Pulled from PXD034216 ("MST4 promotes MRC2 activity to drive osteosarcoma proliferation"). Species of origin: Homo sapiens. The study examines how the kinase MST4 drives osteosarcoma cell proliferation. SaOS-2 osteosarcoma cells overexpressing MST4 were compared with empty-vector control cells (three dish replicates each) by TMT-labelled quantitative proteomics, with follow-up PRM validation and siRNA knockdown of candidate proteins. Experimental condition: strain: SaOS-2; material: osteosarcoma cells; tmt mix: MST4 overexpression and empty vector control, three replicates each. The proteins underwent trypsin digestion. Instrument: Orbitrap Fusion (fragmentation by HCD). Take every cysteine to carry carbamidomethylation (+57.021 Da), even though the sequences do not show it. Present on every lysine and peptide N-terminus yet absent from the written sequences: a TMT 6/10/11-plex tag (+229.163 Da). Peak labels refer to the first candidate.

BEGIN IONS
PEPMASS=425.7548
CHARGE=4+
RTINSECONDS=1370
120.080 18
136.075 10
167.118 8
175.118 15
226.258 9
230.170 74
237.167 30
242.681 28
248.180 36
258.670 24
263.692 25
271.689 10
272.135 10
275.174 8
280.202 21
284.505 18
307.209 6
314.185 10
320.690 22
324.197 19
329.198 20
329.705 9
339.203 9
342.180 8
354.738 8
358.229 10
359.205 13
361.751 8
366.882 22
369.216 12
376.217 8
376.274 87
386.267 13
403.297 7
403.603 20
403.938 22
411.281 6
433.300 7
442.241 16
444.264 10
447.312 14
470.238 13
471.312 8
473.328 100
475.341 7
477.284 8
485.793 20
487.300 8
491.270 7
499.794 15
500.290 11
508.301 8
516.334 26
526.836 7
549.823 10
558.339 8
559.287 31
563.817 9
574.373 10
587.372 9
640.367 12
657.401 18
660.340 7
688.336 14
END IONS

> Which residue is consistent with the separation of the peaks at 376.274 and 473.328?
The spacing of 97.054 matches proline (P), whose residue mass is 97.053.

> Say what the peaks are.
120.080  F immonium
230.170  intact tag
237.167  y2++
271.689  b2++
284.505  b5+++
320.690  b3-NH3++
329.198  b3++
342.180  int PPF
369.216  b4-NH3++
376.217  b7+++
376.274  y1
386.267  b1
470.238  int PPFQ
473.328  y2
491.270  b6-NH3++
499.794  b6++
563.817  b7++
574.373  y3
640.367  b3-NH3
657.401  b3

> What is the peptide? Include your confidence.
{"RRDPPFQTPK": 0.99}

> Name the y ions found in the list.
y1, y2 and y3.

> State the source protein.
Proline-rich protein 12 (PRR12, Q9ULL5), residues 1083 to 1092.

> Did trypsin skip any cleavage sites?
The number of missed sites is 2: after R1 and R2.